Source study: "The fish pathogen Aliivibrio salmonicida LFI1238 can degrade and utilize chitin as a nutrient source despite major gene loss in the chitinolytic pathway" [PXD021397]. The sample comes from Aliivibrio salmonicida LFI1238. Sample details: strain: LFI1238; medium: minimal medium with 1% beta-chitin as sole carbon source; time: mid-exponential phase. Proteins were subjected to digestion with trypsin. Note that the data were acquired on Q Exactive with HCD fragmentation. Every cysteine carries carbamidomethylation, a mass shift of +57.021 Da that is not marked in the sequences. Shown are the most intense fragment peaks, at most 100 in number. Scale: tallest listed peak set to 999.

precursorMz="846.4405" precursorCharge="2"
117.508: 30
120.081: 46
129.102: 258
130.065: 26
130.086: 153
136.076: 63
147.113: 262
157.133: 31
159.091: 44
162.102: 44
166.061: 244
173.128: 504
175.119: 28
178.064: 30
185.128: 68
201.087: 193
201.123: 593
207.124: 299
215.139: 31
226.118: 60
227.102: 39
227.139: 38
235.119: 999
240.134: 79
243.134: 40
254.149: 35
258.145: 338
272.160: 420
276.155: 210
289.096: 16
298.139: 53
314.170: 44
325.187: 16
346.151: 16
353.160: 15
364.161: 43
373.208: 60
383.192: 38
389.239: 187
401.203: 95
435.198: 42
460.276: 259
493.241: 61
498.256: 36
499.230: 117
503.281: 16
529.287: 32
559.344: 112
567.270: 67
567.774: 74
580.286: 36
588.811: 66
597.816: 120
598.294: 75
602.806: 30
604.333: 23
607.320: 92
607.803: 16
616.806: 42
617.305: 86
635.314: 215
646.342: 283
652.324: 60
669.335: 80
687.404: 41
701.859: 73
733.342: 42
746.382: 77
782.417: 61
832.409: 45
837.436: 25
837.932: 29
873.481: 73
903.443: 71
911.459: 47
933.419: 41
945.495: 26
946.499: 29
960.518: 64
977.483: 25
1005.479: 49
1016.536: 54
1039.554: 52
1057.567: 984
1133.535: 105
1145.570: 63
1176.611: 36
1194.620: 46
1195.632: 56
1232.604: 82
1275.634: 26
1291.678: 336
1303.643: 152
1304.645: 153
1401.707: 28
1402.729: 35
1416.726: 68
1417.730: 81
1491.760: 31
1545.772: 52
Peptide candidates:
#1 SLAEPHPSWQVALEK 99%
PTMs: none | Calculated mass: 1690.8679 Da | Bond coverage: 13 of 14 | Protein's organism: Aliivibrio salmonicida | Neutral mass: 1690.866 Da
Assignments:
147.11	y1
276.16	y2
389.24	y3
460.28	y4
559.34	y5
687.40	y6
873.48	y7
960.52	y8
1057.57	y9
529.29	y9²⁺
1194.62	y10
597.82	y10²⁺
1291.68	y11
646.34	y11²⁺
1491.76	y13
746.38	y13²⁺
201.12	b2
272.16	b3
401.20	b4
498.26	b5
635.31	b6
1005.48	b9
1133.54	b10
567.27	b10²⁺
1232.60	b11
616.81	b11²⁺
1303.64	b12
652.32	b12²⁺
1416.73	b13
1545.77	b14
129.10	y1-H2O
130.09	y1-NH3
258.15	y2-H2O
1039.55	y9-H2O
1176.61	y10-H2O
588.81	y10-H2O²⁺
701.86	y12-H2O²⁺
254.15	b3-H2O
383.19	b4-H2O
617.31	b6-H2O
607.80	b11-H2O²⁺
173.13	a2
373.21	a4
607.32	a6
977.48	a9
837.44	parent-H2O²⁺
837.93	parent-NH3²⁺
157.13	internal LA-CO
185.13	internal LA
201.09	internal AE
207.12	internal PH-CO
215.14	internal LE-CO
227.10	internal EP
235.12	internal PH
243.13	internal LE
298.14	internal AEP
314.17	internal LAE
346.15	internal EPH-H2O
364.16	internal EPH
435.20	internal AEPH
499.23	internal PSWQ
598.29	internal PSWQV
669.34	internal PSWQVA
733.34	internal PHPSWQ
159.09	imm(W)
567.77	b10²⁺ iso1
1195.63	y10 iso1
1304.65	b12 iso1
1417.73	b13 iso1